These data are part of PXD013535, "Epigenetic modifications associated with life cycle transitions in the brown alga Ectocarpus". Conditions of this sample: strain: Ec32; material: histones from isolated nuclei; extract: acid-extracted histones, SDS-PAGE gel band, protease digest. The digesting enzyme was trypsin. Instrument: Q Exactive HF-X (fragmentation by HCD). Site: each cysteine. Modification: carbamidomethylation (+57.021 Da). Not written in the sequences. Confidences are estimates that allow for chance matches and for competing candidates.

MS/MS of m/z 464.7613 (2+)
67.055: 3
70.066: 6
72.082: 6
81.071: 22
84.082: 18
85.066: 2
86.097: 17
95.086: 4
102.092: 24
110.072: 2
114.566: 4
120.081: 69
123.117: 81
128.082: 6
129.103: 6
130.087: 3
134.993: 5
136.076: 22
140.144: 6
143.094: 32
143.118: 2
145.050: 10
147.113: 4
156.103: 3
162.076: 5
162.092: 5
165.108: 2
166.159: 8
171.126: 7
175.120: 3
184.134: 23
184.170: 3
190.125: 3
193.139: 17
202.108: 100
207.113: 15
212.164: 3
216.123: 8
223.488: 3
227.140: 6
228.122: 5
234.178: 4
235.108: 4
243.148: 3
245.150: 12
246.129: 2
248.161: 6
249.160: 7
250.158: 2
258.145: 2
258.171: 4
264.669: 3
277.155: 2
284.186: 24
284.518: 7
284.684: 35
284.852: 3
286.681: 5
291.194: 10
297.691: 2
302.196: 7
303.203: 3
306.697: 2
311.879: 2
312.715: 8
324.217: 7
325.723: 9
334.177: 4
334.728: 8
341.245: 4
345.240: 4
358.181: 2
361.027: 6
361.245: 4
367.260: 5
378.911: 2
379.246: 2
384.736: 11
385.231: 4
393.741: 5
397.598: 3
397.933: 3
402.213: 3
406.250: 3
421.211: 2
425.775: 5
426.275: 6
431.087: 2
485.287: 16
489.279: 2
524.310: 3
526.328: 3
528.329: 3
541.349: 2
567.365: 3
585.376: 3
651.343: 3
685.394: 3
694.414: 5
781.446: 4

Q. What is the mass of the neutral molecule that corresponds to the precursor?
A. 927.508 Da, obtained as 2 × (m/z − 1.00728).

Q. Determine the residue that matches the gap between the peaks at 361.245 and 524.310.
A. The interval measures 163.065 and matches tyrosine (Y), residue mass 163.063.

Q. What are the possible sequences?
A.
  FSGLYLTK (prob. 99%)

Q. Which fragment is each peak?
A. {"84.082": "imm K-NH3", "86.097": "imm L/I", "120.081": "imm F", "129.103": "y1-H2O", "130.087": "y1-NH3", "136.076": "imm Y", "147.113": "y1", "207.113": "a2", "235.108": "b2", "248.161": "y2", "361.245": "y3", "524.310": "y4", "694.414": "y6", "781.446": "y7"}

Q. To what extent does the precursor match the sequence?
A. Calculation gives m/z 464.7606, hence an error of +1.6 ppm.

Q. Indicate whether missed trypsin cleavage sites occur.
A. Zero.

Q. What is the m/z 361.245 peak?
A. m/z 361.245 is identified as y3, representing the last 3 residues (LTK), charge 1+.

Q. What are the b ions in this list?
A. b2.